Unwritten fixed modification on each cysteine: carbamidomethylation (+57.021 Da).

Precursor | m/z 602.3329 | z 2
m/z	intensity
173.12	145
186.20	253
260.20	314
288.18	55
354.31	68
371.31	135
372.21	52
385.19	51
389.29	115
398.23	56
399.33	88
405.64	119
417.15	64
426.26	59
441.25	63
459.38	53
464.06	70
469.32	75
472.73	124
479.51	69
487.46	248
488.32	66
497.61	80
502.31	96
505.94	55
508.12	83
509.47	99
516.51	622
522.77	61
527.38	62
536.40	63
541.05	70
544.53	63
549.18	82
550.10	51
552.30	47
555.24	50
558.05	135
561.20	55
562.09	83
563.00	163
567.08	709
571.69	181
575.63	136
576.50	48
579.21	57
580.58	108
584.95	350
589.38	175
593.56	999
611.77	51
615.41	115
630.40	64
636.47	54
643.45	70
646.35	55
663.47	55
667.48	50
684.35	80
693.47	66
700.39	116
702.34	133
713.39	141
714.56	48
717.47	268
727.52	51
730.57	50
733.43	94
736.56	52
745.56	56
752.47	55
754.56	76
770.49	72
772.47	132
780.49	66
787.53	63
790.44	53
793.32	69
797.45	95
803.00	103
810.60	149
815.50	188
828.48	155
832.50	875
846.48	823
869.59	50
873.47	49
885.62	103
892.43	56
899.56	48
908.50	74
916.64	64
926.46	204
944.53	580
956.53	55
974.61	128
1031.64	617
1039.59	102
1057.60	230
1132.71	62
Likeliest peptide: ATGKEQSIEIK
Estimated probability: 99%
Formula: C51H90N14O19
Calculated mass: 1202.6507 Da
Explained intensity: 53%
Observed mass: 1202.651 Da
Annotation: 593.56 -> parent-H2O++, 846.48 -> y7, 567.08 -> y10++, 516.51 -> y9++, 1031.64 -> y9, 944.53 -> b9, 260.20 -> y2, 717.47 -> y6, 1057.60 -> b10, 926.46 -> b9-H2O, 815.50 -> b8, 589.38 -> y5, 828.48 -> y7-H2O, 173.12 -> b2, 371.31 -> y3-H2O, 558.05 -> y10-H2O++, 702.34 -> b7, 974.61 -> y8, 700.39 -> y6-NH3, 615.41 -> b6, 389.29 -> y3, 1039.59 -> b10-H2O, 502.31 -> y4, 797.45 -> b8-H2O, 684.35 -> b7-H2O, 469.32 -> b5-H2O, 1132.71 -> y10, 956.53 -> y8-H2O

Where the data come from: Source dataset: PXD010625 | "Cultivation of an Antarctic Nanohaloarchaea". The peptides result from digestion with trypsin. Instrument | Orbitrap Fusion Lumos. MS2 resolution: low (0.5 m/z tolerance).